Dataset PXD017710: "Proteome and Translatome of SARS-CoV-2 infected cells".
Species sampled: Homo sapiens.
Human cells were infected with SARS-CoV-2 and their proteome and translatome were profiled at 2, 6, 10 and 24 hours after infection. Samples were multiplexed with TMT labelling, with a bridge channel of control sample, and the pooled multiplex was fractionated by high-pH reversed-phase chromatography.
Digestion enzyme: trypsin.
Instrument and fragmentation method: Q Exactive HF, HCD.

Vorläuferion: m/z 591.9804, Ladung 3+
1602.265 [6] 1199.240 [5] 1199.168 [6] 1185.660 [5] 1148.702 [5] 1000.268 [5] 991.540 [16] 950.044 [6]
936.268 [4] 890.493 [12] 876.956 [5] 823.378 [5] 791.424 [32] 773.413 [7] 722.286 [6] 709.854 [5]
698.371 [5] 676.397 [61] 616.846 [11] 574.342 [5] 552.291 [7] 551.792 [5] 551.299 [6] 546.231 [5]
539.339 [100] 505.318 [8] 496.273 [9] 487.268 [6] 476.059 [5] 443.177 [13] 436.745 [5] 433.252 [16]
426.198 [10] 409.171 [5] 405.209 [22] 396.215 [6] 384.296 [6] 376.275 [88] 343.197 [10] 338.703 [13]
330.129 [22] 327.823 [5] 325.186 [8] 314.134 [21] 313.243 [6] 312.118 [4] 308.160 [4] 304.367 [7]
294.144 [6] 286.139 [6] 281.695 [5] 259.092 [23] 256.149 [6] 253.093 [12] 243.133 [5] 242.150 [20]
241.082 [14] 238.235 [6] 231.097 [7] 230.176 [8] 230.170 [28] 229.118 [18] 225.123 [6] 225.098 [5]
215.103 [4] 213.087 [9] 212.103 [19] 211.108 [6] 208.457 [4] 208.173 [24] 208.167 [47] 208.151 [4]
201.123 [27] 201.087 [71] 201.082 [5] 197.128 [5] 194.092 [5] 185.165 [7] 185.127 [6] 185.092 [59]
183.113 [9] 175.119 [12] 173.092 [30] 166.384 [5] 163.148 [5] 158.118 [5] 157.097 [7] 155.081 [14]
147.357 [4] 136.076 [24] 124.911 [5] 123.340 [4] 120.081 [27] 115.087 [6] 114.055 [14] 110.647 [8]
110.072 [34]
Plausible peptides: {"(ac)-AAEEVLQTVDHYK(tmt)": "high, 99%"}
Modified residues: acetylation on the N-terminus and a TMT 6/10/11-plex tag on K13
Precursor error: +2.6 ppm
Explained intensity: 66%
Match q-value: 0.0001
From protein: Protein bicaudal D homolog 1 (BICD1, Q96G01)
Species: Homo sapiens
Neutral mass: 1772.919 Da
Order not fixed by the main ion series: L6-Q7
Fragment ions: 539.339 = y2, 376.275 = y1, 201.087 = int(AE), 676.397 = y3, 185.092 = b2, 110.072 = imm(H), 791.424 = y4, 173.092 = int(AE-CO), 230.170 = cleaved tag, 201.123 = int(TV), 136.076 = imm(Y), 259.092 = int(EE), 330.129 = int(AEE), 314.134 = b3, 242.150 = int(LQ), 229.118 = int(EV), 991.540 = y6, 241.082 = int(EE-H2O), 114.055 = b1, 443.177 = b4, 338.703 = y3^2, 253.093 = int(DH), 890.493 = y5, 616.846 = y8^2, 343.197 = int(LQT), 183.113 = int(TV-H2O), 496.273 = y6^2, 325.186 = int(LQT-H2O), 773.413 = y4-H2O, 157.097 = a2, 552.291 = y7-NH3^2+i, 231.097 = int(EE-CO), 487.268 = y6-H2O^2, 211.108 = int(EV-H2O), 551.299 = y7-H2O^2, 396.215 = y4^2, 286.139 = a3, 436.745 = y5-H2O^2, 225.098 = int(DH-CO), 551.792 = y7-NH3^2, 215.103 = int(VD), 312.118 = int(AEE-H2O)